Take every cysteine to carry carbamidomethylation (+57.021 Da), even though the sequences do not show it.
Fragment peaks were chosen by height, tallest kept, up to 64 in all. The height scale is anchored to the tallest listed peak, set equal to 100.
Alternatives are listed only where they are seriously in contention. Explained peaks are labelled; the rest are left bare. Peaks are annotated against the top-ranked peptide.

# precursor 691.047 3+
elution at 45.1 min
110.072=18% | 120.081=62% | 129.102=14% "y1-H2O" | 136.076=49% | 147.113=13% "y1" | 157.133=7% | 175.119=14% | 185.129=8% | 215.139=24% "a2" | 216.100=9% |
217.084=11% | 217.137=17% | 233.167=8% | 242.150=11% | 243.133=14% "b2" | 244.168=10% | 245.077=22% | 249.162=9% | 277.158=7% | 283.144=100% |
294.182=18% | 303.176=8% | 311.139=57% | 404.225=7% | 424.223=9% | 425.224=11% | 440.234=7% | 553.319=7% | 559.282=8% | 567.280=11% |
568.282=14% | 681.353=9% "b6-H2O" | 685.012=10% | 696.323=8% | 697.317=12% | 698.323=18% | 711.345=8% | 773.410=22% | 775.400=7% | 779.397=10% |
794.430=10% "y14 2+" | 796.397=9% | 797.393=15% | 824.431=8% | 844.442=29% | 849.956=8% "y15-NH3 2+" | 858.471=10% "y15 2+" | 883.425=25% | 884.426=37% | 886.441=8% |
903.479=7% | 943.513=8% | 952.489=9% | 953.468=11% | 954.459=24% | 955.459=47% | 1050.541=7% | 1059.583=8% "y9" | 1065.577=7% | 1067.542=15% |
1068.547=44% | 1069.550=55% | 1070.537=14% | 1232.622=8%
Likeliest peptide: ELLQSQLAEKDSLIENLK
Reliability: high, 90%
Modifications: none
Formula: C90H155N23O32
Matched intensity: 10%
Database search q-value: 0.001
Protein: General vesicular transport factor p115 (USO1, P41541)
Protein's organism: Bos taurus
Residues whose order the peaks leave open: E1-L2, S5-E9, K10-L17

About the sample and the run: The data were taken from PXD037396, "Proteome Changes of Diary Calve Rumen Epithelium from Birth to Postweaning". This sample is of Bos taurus origin. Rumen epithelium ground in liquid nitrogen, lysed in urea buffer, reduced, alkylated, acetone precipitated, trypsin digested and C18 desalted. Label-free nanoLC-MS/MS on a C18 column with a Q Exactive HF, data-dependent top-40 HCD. Sample details: strain: Holstein; material: rumen epithelium. Protease used: trypsin. Instrument: Q Exactive HF; fragmentation: HCD.